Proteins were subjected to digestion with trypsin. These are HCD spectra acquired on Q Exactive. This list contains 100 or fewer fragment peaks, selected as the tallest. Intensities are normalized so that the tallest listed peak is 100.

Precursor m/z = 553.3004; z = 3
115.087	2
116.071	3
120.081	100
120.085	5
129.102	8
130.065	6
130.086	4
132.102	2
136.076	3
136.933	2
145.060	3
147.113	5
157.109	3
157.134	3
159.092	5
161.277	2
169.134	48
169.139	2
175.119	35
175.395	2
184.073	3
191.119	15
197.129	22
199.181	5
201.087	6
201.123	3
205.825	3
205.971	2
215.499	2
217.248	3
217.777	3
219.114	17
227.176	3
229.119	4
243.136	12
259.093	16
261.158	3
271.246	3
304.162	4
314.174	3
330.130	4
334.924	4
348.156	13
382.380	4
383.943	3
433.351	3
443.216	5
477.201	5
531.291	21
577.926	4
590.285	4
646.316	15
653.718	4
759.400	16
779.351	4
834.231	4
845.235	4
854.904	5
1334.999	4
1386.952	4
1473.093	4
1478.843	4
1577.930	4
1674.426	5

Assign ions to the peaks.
[(175.119, "y1 +R"), (304.162, "y2 +E"), (531.291, "y4 +NL"), (646.316, "y5 +D"), (759.400, "y6 +L"), (219.114, "b2 +FA"), (348.156, "b3 +E"), (477.201, "b4 +E"), (590.285, "b5 +L"), (157.109, "y1-H2O"), (191.119, "a2"), (169.134, "internal PV-CO"), (197.129, "internal PV"), (199.181, "internal LL-CO"), (201.087, "internal AE"), (201.123, "internal LD-CO"), (227.176, "internal LL"), (229.119, "internal LD"), (243.136, "internal EL"), (259.093, "internal EE"), (330.130, "internal AEE"), (443.216, "internal AEEL"), (120.081, "immonium F")]

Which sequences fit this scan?
1. FAEELLPVLDNLER, 99%

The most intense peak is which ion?
The identity of the m/z 120.081 peak is immonium F: the immonium ion of phenylalanine.

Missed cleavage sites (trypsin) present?
Zero.